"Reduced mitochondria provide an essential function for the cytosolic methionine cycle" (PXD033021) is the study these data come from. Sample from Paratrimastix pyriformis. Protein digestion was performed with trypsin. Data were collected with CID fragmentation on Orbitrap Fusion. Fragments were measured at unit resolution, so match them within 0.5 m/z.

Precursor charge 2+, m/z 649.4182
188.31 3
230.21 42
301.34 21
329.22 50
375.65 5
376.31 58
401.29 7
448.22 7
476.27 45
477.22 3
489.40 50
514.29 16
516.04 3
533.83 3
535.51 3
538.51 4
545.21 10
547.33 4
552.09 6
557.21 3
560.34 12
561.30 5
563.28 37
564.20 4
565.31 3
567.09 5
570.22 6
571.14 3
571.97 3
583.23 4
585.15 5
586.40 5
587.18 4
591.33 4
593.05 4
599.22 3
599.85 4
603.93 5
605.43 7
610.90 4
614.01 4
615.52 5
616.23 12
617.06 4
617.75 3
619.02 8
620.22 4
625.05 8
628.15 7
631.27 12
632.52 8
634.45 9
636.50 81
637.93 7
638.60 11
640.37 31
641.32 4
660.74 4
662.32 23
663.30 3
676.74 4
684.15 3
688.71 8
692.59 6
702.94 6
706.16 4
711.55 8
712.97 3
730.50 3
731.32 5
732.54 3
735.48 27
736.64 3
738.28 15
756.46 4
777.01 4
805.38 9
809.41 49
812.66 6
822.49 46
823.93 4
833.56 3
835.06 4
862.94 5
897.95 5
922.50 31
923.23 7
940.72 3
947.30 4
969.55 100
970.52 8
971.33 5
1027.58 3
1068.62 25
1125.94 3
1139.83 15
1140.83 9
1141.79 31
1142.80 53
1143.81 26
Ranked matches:
* [+229.1629]-VFSVFLK[+229.1629] | 99%
Modified residues: a TMT 6/10/11-plex tag on the N-terminus and a TMT 6/10/11-plex tag on K7
Theoretical neutral mass: 1296.8211 Da
Precursor mass error: +0.5 ppm
Intensity explained: 55%
Bonds covered: 6 of 6
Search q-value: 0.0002
From protein: Arp2/3 complex 41 kDa subunit (PAPYR_2099, A0ABQ8USK1)
Taxon: Paratrimastix pyriformis
Measured neutral mass: 1296.822 Da
What each peak is: 301.34 a1, 329.22 b1, 376.31 y1, 448.22 a2, 476.27 b2, 477.22 b2 13C, 489.40 y2, 545.21 b3-H2O, 563.28 b3, 564.20 b3 13C, 636.50 y3, 640.37 precursor-H2O²⁺, 662.32 b4, 663.30 b4 13C, 735.48 y4, 736.64 y4 13C, 805.38 y5-NH3, 809.41 b5, 822.49 y5, 922.50 b6, 969.55 y6, 970.52 y6 13C